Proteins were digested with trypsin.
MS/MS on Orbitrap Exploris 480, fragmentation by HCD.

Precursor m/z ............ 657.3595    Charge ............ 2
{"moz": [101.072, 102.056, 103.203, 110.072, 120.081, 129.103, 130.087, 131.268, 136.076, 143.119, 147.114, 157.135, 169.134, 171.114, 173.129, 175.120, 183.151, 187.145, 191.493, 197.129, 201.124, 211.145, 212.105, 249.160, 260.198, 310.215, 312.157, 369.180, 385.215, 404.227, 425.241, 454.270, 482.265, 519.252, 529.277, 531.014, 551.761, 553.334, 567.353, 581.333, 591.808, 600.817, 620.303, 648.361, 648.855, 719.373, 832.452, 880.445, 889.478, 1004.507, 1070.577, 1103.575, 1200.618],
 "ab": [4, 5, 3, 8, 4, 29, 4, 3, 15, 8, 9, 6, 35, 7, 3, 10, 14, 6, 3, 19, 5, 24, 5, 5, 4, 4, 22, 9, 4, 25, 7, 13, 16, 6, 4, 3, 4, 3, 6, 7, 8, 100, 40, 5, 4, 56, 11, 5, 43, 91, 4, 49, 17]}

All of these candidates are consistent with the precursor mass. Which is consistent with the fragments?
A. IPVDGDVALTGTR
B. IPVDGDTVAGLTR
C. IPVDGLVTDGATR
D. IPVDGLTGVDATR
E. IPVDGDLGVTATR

IPVDGLVTDGATR, candidate C. How many b and y ions match? 11 for A, 11 for B, 15 for C, 12 for D and 11 for E.

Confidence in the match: 99%
Peak labels:
143.12	int(GL-CO)
169.13	int(PV-CO)
171.11	int(GL)
173.13	int(VT-CO)
175.12	y1
183.15	a2
197.13	int(PV)
201.12	int(VT)
211.15	b2
310.22	b3
312.16	int(PVD)
369.18	int(PVDG)
404.23	y4
425.24	b4
454.27	a5
482.27	b5
519.25	y5
581.33	int(PVDGLV)
591.81	y12-H2O++
600.82	y12++
620.30	y6
719.37	y7
832.45	y8
889.48	y9
1004.51	y10
1103.58	y11
1200.62	y12